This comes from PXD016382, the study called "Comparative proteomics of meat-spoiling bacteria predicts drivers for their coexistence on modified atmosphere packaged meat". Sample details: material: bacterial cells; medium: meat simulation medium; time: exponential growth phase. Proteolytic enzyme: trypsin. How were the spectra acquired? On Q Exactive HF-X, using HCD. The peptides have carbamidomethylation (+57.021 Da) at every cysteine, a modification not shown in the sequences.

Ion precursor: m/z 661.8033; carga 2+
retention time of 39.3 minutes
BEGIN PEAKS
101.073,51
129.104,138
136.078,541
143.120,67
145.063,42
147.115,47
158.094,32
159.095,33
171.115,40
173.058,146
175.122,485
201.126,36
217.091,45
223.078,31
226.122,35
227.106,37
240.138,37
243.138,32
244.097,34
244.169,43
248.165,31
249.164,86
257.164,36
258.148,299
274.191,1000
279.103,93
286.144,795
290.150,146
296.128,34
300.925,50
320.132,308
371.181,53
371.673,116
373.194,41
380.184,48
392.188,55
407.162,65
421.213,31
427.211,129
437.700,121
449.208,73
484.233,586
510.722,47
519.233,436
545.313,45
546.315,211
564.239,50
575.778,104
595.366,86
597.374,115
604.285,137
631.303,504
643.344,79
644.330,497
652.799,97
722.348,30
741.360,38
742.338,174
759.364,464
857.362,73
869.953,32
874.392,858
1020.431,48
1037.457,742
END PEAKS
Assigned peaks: y1+ (175.12) | y2+ (290.15) | y3+ (427.21) | y4+ (484.23) | y5+ (631.30) | y6+ (759.36) | y6++ (380.18) | y7+ (874.39) | y7++ (437.70) | y8+ (1037.46) | y8++ (519.23) | y9++ (575.78) | y10++ (604.29) | b2+ (173.06) | b3+ (286.14) | b4+ (449.21) | b5+ (564.24) | y1-NH3+ (158.09) | y6-H2O+ (741.36) | y6-NH3+ (742.34) | y6-H2O++ (371.18) | y6-NH3++ (371.67) | y7-NH3+ (857.36) | y8-NH3+ (1020.43) | y8-NH3++ (510.72) | a2+ (145.06) | a3+ (258.15) | a4+ (421.21) | prec-H2O++ (652.80) | int. GL-CO (143.12) | int. GL (171.12) | int. DQ (244.10) | int. YD (279.10) | int. LYD (392.19) | int. YDQ (407.16) | imm. Q (101.07) | imm. Y (136.08)
Sequence: DGLYDQFGHDR - secure, 99%
PTMs: none; Molecular formula: C57H79N17O20; Error: +17.6 ppm; Intensity explained: 71%; Cleavages seen: 10 of 10; Organism: Brochothrix thermosphacta; Observed mass: 1321.592 Da; Peptide ends: one end was not made by the enzyme